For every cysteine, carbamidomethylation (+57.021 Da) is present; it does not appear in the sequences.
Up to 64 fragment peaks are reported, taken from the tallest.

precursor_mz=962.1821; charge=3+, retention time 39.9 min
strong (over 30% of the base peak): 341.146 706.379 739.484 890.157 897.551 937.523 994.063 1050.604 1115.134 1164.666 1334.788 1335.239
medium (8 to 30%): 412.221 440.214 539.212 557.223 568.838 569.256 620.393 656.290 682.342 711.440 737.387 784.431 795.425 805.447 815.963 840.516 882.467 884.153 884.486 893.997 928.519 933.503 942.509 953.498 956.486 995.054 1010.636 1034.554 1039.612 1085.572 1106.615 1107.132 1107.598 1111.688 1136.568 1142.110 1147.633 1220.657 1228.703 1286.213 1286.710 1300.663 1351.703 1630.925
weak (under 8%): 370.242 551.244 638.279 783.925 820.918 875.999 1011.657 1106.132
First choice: SEPDQVELLSGVFEDKTLGTPIAAIVR (prob. 50%) / SEPDQVEILSGVFEDKTLGTPIAAIVR (prob. 50%)
I/L variants: identical fragment masses.
Neutral mass: 2883.524 Da
Peaks accounted for (first sequence): y7 739.484; y7^2 370.242; y8 840.516; y9 897.551; y10 1010.636; y11 1111.688; y12^2 620.393; y15 1630.925; y15^2 815.963; y17^2 893.997; y18^2 937.523; y19^2 994.063; y20^2 1050.604; y21^2 1115.134; y22^2 1164.666; y23^2 1228.703; y24^2 1286.213; y25^3 890.157; b5 557.223; b6 656.290; y18-H2O^2 928.519; y21-H2O^2 1106.132; y21-NH3^2 1106.615; b5-H2O 539.212; b6-H2O 638.279; internal-PDQ 341.146; internal-PDQV 440.214; internal-PDQVE 569.256; internal-PDQVEL 682.342; y24^2 13C 1286.710

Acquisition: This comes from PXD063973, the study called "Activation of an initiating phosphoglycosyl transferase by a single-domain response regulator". organism=Myxococcus xanthus DK 1622. Experimental condition: strain: DK1622 background; material: cells. Proteins were proteolysed with trypsin. Fragmentation: HCD; instrument: Orbitrap Exploris 480.